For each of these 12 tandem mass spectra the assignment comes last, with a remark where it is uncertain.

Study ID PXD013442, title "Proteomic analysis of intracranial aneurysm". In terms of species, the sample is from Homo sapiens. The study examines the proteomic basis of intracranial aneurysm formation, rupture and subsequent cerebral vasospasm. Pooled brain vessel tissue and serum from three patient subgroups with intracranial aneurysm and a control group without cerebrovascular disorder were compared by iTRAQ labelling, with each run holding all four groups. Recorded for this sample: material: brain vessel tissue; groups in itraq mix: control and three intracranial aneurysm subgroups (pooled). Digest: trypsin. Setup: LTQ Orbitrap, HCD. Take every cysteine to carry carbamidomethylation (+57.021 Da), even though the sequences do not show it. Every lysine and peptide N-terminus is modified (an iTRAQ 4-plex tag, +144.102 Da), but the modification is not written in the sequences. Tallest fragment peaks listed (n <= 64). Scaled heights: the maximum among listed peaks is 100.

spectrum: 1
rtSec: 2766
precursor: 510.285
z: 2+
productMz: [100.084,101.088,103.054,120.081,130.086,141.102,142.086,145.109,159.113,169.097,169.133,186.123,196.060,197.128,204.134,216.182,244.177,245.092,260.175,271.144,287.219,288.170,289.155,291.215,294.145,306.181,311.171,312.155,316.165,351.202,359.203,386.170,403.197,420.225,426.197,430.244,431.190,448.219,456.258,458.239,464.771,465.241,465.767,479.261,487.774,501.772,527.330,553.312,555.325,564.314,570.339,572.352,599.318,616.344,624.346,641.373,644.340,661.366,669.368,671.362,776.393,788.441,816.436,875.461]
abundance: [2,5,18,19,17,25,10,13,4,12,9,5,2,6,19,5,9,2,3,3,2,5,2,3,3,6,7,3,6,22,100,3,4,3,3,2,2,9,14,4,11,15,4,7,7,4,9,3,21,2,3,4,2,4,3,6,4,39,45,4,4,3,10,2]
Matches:
1. VDGSEPK 0.80
Explained peaks: 145.109 (tag ion), 216.182 (a1), 244.177 (b1), 291.215 (y1), 359.203 (b2), 501.772 (parent-NH3++), 644.340 (y5-NH3), 661.366 (y5), 776.393 (y6)

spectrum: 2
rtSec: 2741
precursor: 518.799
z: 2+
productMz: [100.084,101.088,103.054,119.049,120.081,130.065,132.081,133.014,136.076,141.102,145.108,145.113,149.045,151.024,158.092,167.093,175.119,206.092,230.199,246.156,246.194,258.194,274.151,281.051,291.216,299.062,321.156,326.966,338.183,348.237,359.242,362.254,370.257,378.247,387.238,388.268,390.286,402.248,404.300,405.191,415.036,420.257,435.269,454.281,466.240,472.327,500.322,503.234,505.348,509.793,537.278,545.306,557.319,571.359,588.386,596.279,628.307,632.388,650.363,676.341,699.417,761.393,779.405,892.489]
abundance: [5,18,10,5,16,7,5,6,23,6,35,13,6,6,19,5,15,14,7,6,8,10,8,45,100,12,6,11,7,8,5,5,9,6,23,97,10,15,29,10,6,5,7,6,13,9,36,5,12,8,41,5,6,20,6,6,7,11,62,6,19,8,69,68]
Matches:
1. LELAQYR 0.99
Calculated mass: 1035.5835 Da
Backbone bonds with an ion: 6 of 6
Stretches of unproven order: none
Explained peaks: 136.076 (imm(Y)), 145.108 (tag ion), 158.092 (y1-NH3), 175.119 (y1), 230.199 (a1), 258.194 (b1), 321.156 (y2-NH3), 338.183 (y2), 359.242 (a2), 387.238 (b2), 466.240 (y3), 472.327 (a3), 500.322 (b3), 509.793 (parent-H2O++), 537.278 (y4), 571.359 (b4), 650.363 (y5), 699.417 (b5), 761.393 (y6-H2O), 779.405 (y6)

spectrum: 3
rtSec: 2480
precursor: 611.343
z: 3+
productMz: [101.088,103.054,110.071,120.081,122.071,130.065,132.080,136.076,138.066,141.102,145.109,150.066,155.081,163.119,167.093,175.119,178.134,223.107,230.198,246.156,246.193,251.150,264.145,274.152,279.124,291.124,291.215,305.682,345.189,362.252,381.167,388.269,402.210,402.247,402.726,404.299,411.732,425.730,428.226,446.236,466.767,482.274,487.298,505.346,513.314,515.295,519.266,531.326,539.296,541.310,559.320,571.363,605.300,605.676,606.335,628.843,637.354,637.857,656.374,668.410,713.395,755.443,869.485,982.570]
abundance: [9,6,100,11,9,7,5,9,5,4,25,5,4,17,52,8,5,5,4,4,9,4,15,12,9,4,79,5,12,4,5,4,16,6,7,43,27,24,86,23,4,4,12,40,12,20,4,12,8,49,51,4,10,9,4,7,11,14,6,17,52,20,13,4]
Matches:
1. EATIPGHLNSYTIK 0.99
Calculated mass: 1831.0083 Da
Backbone bonds with an ion: 13 of 13
Stretches of unproven order: none
Explained peaks: 110.071 (imm(H)), 136.076 (imm(Y)), 145.109 (tag ion), 155.081 (internal PG), 246.156 (a1), 251.150 (internal HL), 274.152 (b1), 291.215 (y1), 345.189 (b2), 404.299 (y2), 425.730 (b7++), 428.226 (b3-H2O), 446.236 (b3), 482.274 (b8++), 505.346 (y3), 519.266 (internal PGHLN), 531.326 (a4), 539.296 (b9++), 541.310 (b4-H2O), 559.320 (b4), 628.843 (y10-NH3++), 637.354 (y10++), 637.857 (y10++ 13C), 656.374 (b5), 668.410 (y4), 713.395 (b6), 755.443 (y5), 869.485 (y6), 982.570 (y7)

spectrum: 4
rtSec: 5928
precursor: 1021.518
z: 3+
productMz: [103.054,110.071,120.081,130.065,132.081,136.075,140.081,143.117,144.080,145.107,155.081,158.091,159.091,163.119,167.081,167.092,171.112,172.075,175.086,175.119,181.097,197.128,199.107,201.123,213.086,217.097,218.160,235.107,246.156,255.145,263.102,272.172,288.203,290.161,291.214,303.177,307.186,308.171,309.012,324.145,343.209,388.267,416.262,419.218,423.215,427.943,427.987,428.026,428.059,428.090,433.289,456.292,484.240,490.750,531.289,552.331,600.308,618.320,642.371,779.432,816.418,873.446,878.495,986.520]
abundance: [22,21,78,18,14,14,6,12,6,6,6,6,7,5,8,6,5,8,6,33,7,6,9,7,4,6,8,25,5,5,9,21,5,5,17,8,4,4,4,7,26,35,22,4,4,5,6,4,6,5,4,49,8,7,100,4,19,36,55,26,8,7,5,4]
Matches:
1. TGLDSPTGIDFSDITANSFTVHWIAPR 0.99
Calculated mass: 3061.5267 Da
Backbone bonds with an ion: 15 of 26
Stretches of unproven order: P6-T7, D10-T20
Explained peaks: 110.071 (imm(H)), 120.081 (imm(F)), 143.117 (internal GL-CO), 145.107 (tag ion), 158.091 (y1-NH3), 159.091 (imm(W)), 171.112 (internal GL), 175.119 (y1), 181.097 (internal PT-H2O), 199.107 (internal PT), 201.123 (internal TV), 217.097 (internal FS-H2O), 218.160 (a1), 235.107 (internal FS), 246.156 (b1), 255.145 (y2-NH3), 263.102 (internal DF), 272.172 (y2), 303.177 (b2), 324.145 (internal HW), 343.209 (y3), 388.267 (a3), 416.262 (b3), 423.215 (internal VHW), 456.292 (y4), 484.240 (internal PTGID), 531.289 (b4), 600.308 (b5-H2O), 618.320 (b5), 642.371 (y5), 779.432 (y6), 816.418 (b7), 873.446 (b8), 878.495 (y7), 986.520 (b9)

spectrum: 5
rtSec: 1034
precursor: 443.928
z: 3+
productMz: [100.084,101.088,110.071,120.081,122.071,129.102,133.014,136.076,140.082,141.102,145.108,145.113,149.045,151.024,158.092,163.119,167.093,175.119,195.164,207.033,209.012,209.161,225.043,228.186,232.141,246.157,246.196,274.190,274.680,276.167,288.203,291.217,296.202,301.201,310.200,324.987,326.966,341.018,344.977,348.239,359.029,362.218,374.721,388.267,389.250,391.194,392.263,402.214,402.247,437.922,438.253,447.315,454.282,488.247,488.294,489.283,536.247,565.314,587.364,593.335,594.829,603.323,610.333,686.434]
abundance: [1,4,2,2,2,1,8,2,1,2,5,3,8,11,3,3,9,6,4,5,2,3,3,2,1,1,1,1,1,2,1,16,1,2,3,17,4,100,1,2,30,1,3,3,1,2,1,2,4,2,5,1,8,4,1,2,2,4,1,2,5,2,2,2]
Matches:
1. KMAEQYK 0.90
Calculated mass: 1328.7488 Da
Backbone bonds with an ion: 6 of 6
Stretches of unproven order: none
Explained peaks: 136.076 (imm(Y)), 209.161 (b1++), 274.190 (y1-NH3), 274.680 (b2++), 291.217 (y1), 310.200 (b3++), 374.721 (b4++), 437.922 (parent-H2O+++), 438.253 (parent-NH3+++), 454.282 (y2), 565.314 (y3-NH3)

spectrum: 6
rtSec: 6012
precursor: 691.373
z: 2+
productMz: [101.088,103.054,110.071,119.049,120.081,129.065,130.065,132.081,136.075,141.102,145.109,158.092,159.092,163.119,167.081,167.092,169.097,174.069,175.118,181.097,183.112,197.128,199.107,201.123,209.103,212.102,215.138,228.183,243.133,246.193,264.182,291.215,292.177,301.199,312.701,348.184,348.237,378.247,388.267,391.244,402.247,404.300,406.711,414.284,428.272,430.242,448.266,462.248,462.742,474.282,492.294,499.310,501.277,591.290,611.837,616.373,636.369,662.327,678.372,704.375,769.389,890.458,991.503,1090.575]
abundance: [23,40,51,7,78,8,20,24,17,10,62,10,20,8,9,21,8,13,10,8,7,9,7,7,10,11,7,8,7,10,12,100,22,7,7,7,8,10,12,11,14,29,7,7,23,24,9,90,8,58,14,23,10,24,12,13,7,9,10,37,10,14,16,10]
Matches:
1. FVTWIEGVMR 0.99
Calculated mass: 1380.7346 Da
Backbone bonds with an ion: 7 of 9
Stretches of unproven order: G7-M9
Explained peaks: 120.081 (imm(F)), 145.109 (tag ion), 158.092 (y1-NH3), 159.092 (imm(W)), 175.118 (y1), 264.182 (a1), 292.177 (b1), 391.244 (b2), 462.248 (y4), 474.282 (b3-H2O), 492.294 (b3), 591.290 (y5), 678.372 (b4), 704.375 (y6), 890.458 (y7), 991.503 (y8), 1090.575 (y9)

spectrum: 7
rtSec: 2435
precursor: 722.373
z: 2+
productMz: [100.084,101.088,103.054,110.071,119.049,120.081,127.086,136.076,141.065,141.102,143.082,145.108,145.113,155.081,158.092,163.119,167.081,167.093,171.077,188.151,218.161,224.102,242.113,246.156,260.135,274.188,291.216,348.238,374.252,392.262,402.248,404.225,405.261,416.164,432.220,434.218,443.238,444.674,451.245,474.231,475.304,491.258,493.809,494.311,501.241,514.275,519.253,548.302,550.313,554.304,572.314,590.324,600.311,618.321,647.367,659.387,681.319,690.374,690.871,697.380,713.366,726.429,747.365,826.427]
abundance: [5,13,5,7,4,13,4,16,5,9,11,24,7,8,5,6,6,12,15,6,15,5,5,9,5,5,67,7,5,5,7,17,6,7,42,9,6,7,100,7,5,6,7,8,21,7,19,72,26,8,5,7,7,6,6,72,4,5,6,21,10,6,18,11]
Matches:
1. TGESVEFVCK 0.99
Calculated mass: 1442.7319 Da
Backbone bonds with an ion: 8 of 9
Stretches of unproven order: G2-E3
Explained peaks: 120.081 (imm(F)), 145.108 (tag ion), 218.161 (a1), 246.156 (b1), 274.188 (y1-NH3), 291.216 (y1), 404.225 (a3), 432.220 (b3), 434.218 (y2-NH3), 451.245 (y2), 491.258 (a4), 501.241 (b4-H2O), 519.253 (b4), 550.313 (y3), 590.324 (a5), 600.311 (b5-H2O), 618.321 (b5), 697.380 (y4), 713.366 (parent-H2O++), 747.365 (b6), 826.427 (y5)

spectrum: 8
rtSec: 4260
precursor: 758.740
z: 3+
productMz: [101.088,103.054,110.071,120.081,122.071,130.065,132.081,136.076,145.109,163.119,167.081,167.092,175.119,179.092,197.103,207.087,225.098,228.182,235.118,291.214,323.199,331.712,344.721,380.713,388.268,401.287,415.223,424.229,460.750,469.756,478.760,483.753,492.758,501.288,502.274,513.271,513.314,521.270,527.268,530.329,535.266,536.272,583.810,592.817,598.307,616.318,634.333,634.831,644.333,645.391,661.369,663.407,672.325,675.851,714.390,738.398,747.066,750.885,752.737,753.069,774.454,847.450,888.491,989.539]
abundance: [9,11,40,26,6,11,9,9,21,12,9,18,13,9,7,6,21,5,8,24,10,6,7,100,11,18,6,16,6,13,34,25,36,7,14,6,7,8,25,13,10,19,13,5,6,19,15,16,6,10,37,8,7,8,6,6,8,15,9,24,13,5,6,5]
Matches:
1. NNKDSHSLTTNIMEILR 0.99
Calculated mass: 2273.2041 Da
Backbone bonds with an ion: 13 of 16
Stretches of unproven order: N1-K3
Explained peaks: 110.071 (imm(H)), 145.109 (tag ion), 175.119 (y1), 197.103 (internal SH-CO), 207.087 (internal SH-H2O), 225.098 (internal SH), 323.199 (b3++), 380.713 (b4++), 401.287 (y3), 415.223 (b5-H2O++), 424.229 (b5++), 483.753 (b6-H2O++), 492.758 (b6++), 502.274 (internal NKD), 527.268 (b7-H2O++), 530.329 (y4), 536.272 (b7++), 583.810 (b8-H2O++), 592.817 (b8++), 634.333 (b9-H2O++), 634.831 (b9-NH3++), 645.391 (b3), 661.369 (y5), 714.390 (y12++), 750.885 (b11++), 752.737 (parent-H2O+++), 753.069 (parent-NH3+++), 774.454 (y6), 847.450 (b5), 888.491 (y7), 989.539 (y8)

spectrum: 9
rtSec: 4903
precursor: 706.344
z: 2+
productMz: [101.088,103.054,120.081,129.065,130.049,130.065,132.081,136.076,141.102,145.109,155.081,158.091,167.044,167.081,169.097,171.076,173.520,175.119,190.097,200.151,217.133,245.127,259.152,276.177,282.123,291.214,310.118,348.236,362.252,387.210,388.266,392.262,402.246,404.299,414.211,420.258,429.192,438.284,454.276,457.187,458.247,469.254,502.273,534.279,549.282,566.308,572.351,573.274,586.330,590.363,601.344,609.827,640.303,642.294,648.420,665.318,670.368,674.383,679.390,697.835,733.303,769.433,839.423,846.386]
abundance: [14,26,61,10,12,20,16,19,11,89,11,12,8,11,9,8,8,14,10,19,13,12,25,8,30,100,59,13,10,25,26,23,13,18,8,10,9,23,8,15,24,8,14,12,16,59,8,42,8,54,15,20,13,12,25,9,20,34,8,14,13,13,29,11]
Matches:
1. NQADCIPFFR 0.90
Calculated mass: 1410.6836 Da
Backbone bonds with an ion: 8 of 9
Stretches of unproven order: none
Explained peaks: 120.081 (imm(F)), 145.109 (tag ion), 158.091 (y1-NH3), 175.119 (y1), 259.152 (b1), 387.210 (b2), 458.247 (b3), 469.254 (y3), 549.282 (y4-NH3), 566.308 (y4), 573.274 (b4), 679.390 (y5), 697.835 (parent-NH3++), 733.303 (b5), 839.423 (y6), 846.386 (b6)

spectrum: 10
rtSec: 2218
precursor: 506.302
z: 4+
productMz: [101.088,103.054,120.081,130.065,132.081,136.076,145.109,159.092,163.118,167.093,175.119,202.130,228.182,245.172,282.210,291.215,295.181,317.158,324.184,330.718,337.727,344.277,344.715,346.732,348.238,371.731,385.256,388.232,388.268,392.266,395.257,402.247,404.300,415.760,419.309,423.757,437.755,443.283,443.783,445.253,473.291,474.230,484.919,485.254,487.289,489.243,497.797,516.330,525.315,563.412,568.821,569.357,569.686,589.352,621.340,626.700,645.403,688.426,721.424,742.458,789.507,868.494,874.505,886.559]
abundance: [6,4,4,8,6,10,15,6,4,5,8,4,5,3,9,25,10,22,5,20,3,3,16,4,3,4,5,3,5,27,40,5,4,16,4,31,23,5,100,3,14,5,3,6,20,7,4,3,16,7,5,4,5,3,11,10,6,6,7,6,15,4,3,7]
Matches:
1. GDKVWVYPPEKK 0.99
Calculated mass: 2021.1797 Da
Backbone bonds with an ion: 11 of 11
Stretches of unproven order: none
Explained peaks: 136.076 (imm(Y)), 145.109 (tag ion), 159.092 (imm(W)), 202.130 (b1), 282.210 (y2++), 291.215 (y1), 295.181 (b3++), 317.158 (b2), 337.727 (y3-H2O++), 344.715 (b4++), 346.732 (y3++), 388.232 (internal DK), 395.257 (y4++), 402.247 (internal EK), 437.755 (b5++), 443.783 (y5++), 487.289 (b6++), 525.315 (y6++), 563.412 (y2), 568.821 (b7++), 589.352 (b3), 688.426 (b4), 789.507 (y4), 874.505 (b5), 886.559 (y5)

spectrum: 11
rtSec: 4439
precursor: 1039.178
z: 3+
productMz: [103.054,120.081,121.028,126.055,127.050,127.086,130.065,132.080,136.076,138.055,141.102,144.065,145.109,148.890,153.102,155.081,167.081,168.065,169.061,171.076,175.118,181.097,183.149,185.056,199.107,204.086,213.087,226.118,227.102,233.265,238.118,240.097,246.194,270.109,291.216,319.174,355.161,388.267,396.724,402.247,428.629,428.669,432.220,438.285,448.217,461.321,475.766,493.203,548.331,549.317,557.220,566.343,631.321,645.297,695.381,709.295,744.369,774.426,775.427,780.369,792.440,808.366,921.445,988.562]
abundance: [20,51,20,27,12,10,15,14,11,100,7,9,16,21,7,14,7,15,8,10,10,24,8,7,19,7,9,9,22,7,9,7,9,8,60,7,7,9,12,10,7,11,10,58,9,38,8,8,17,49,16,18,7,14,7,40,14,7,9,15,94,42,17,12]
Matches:
1. SSEM(ox)NVLIPTEGGDFNEFPVPEQFK 0.90
Calculated mass: 3114.5100 Da
Backbone bonds with an ion: 11 of 24
Stretches of unproven order: S1-S2, M4-N5, I8-F18, P19-V20
Explained peaks: 120.081 (imm(F)), 145.109 (tag ion), 181.097 (internal PT-H2O), 199.107 (internal PT), 227.102 (internal PE), 291.216 (y1), 319.174 (b2), 355.161 (internal PEQ), 396.724 (y5++), 438.285 (y2), 448.217 (b3), 548.331 (y3-H2O), 549.317 (y3-NH3), 557.220 (internal PTEGGD), 566.343 (y3), 645.297 (b5-CH4SO), 695.381 (y4), 709.295 (b5), 744.369 (b6-CH4SO), 774.426 (y5-H2O), 780.369 (a6), 792.440 (y5), 808.366 (b6), 921.445 (b7), 988.562 (y7)

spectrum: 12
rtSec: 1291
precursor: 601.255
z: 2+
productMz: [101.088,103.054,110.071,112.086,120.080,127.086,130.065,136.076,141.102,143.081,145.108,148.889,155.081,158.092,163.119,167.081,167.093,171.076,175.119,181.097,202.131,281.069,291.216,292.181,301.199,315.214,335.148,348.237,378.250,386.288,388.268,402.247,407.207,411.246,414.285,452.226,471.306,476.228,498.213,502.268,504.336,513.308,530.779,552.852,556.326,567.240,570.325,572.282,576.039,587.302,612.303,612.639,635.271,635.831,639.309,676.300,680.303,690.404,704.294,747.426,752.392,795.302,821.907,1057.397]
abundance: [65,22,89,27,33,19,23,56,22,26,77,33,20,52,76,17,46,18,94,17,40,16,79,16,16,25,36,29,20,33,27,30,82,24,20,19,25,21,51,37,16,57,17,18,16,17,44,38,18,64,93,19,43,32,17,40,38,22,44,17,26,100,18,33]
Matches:
1. FDCHYCR 0.99
Calculated mass: 1200.4926 Da
Backbone bonds with an ion: 6 of 6
Stretches of unproven order: none
Explained peaks: 110.071 (imm(H)), 112.086 (imm(R-NH3)), 120.080 (imm(F)), 136.076 (imm(Y)), 145.108 (tag ion), 158.092 (y1-NH3), 175.119 (y1), 292.181 (b1), 335.148 (y2), 407.207 (b2), 498.213 (y3), 567.240 (b3), 635.271 (y4), 676.300 (a4), 704.294 (b4), 795.302 (y5)